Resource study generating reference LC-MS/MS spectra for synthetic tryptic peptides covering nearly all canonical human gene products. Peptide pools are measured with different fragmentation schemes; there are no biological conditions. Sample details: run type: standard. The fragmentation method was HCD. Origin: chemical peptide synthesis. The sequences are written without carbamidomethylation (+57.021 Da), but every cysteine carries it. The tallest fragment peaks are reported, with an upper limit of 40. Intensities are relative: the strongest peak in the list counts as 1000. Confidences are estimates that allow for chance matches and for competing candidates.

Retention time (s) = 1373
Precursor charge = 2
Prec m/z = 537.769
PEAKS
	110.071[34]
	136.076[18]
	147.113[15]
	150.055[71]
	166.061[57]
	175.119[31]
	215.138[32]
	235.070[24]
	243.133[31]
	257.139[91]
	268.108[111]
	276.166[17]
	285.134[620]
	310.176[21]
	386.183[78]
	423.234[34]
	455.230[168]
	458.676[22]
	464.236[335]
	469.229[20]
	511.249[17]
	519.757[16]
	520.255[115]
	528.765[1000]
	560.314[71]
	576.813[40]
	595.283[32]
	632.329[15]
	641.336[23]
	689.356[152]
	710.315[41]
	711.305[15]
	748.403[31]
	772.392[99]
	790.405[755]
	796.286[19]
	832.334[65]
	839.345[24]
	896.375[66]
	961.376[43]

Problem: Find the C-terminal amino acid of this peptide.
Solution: R = arginine.

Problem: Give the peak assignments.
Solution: y1 +R 175.119, y5 560.314, y6 +E 689.356, y7 +T 790.405, y8 2+ +H 464.236, b2 +FH 285.134, b3 +T 386.183, y7-H2O 772.392, y8-H2O 2+ 455.230, a2 257.139, precursor-H2O 2+ 528.765, imm H 110.071

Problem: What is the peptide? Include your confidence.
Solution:
#1 FHTESLQGR [confident]

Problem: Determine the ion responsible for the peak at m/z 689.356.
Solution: For m/z 689.356, the assignment is y6: the last 6 residues (ESLQGR), charge 1+.